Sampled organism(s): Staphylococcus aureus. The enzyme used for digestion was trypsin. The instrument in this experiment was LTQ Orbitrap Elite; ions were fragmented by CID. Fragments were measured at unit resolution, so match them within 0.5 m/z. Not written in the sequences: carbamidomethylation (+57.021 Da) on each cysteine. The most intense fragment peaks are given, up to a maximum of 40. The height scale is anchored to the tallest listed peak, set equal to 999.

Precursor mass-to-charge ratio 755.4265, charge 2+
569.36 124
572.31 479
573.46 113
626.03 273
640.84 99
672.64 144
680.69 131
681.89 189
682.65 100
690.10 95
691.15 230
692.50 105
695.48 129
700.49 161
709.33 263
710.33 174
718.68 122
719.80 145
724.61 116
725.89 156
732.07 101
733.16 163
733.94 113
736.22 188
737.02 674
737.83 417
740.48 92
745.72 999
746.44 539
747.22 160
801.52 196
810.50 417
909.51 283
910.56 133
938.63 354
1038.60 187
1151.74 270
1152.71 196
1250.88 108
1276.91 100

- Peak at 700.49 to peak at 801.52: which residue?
  A residue mass of 101.05, that of threonine (T), matches the observed gap of 101.03.

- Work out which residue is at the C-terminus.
  K, that is, lysine.

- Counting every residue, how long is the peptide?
  Number of residues: 13.

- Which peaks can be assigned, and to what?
  y5 572.31
y6 +H 709.33
y7 +T 810.50
y8 +V 909.51
y9 +E 1038.60
y10 +I 1151.74
y11 +V 1250.88
y11++ 626.03
y12++ +K 690.10
b6 700.49
b7 +T 801.52
b8 +H 938.63
b11 +PIQ 1276.91
y6-NH3 692.50
parent-H2O++ 746.44
y8 isotope 910.56
y10 isotope 1152.71

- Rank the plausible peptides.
  MKVIEVTHPIQSK, confident, 99%

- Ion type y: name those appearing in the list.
  y5, y6, y7, y8, y9, y10, y11 and y12.

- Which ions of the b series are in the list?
  b6, b7, b8 and b11.